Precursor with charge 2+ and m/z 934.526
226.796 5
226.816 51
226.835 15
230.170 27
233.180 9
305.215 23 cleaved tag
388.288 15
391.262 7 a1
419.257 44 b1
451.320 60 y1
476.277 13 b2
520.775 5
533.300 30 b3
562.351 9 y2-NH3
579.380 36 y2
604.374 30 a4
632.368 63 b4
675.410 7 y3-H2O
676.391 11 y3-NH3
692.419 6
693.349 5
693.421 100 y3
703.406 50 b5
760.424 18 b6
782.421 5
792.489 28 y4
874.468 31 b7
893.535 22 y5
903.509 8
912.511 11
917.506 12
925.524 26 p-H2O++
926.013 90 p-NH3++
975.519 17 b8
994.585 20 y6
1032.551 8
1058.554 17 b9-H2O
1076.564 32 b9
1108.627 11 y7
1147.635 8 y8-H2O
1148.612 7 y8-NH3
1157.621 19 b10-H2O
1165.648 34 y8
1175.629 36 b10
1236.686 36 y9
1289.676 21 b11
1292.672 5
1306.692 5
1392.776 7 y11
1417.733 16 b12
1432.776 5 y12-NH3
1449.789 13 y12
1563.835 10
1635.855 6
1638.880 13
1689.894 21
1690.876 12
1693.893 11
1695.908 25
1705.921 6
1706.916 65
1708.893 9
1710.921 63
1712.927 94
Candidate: [TMTpro]-NGGVAGNTTVNQK[TMTpro] (99%)
Modified residues: a TMTpro tag on the N-terminus and a TMTpro tag on K13 | Theoretical neutral mass: 1867.0409 Da | Share of listed intensity explained: 65% | Backbone bonds with an ion: 12 of 12 | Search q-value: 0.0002 | Neutral mass: 1867.037 Da

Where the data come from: The protease here was trypsin. The peptides were measured on Orbitrap Fusion Lumos.